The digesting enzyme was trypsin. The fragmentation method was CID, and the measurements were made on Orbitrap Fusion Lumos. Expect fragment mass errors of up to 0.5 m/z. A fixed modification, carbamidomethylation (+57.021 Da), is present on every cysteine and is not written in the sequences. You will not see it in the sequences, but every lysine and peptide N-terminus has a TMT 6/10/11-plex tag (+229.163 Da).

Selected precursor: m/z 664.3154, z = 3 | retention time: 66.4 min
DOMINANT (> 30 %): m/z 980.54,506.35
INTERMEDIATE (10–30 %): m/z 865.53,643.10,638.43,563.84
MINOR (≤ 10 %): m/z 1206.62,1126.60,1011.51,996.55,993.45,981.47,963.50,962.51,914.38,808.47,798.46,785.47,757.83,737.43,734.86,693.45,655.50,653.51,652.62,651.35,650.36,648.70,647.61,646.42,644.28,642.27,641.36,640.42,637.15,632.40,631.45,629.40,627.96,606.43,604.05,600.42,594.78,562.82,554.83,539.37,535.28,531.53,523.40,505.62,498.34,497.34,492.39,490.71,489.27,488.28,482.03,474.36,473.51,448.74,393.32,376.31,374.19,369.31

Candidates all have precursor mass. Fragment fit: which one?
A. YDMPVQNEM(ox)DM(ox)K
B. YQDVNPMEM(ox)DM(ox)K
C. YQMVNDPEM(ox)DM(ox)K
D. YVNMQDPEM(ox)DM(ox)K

Option D, YVNMQDPEM(ox)DM(ox)K. The b and y ion matches total 9 for A, 7 for B, 14 for C and 18 for D.

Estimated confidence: confident
Peak assignments: {"506.35": "y6^2", "980.54": "b6", "563.84": "y7^2", "865.53": "b5", "638.43": "y3", "497.34": "y6-H2O^2", "1011.51": "y6", "376.31": "y1", "606.43": "b3", "981.47": "b6+i", "393.32": "b1", "737.43": "b4", "474.36": "b2-H2O", "785.47": "y4", "523.40": "y2", "1206.62": "b8", "627.96": "y8^2", "808.47": "b11^2", "1126.60": "y7", "492.39": "b2", "734.86": "b10^2", "604.05": "b8^2", "693.45": "y9^2", "963.50": "b6-NH3", "539.37": "b7^2"}